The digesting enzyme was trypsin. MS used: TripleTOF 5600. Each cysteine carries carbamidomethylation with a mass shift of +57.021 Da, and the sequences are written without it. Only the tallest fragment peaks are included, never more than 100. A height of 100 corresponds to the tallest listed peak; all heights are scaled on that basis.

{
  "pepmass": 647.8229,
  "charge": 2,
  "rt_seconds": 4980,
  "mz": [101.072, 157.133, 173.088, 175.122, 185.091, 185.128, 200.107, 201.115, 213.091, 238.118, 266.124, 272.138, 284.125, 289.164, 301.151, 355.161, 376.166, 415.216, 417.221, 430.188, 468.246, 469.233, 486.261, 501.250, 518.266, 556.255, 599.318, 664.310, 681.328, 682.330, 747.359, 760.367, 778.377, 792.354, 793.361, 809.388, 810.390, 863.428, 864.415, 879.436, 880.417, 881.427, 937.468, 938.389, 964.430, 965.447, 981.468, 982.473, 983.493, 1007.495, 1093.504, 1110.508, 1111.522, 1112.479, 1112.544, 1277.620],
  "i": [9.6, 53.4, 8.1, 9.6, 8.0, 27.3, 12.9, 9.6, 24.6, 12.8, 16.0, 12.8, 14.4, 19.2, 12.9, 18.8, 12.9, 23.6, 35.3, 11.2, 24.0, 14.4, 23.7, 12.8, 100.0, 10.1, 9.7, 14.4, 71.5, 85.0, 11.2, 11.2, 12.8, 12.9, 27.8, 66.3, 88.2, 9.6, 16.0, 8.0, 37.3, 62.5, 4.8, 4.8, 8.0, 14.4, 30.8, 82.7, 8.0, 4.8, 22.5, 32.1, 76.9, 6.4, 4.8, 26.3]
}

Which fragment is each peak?
175.122: y1 | 289.164: y2 | 417.221: y3 | 518.266: y4 | 681.328: y5 | 809.388: y6 | 880.417: y7 | 981.468: y8 | 1110.508: y9 | 185.128: b2 | 415.216: b4 | 486.261: b5 | 272.138: y2-NH3 | 501.250: y4-NH3 | 664.310: y5-NH3 | 792.354: y6-NH3 | 964.430: y8-NH3 | 1093.504: y9-NH3 | 468.246: b5-H2O | 157.133: a2 | 301.151: internal-TAQ | 101.072: imm Q

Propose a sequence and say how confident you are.
ALETAQYTQNR
Conf.: confident, 99%

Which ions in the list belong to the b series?
b2, b4 and b5.

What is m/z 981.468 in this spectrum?
The peak at m/z 981.468 comes from y8, that is, the last 8 residues (TAQYTQNR), charge 1+.

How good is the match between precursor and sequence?
The expected m/z is 647.8229, making the error -0.1 ppm.

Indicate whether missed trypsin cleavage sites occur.
No missed cleavages.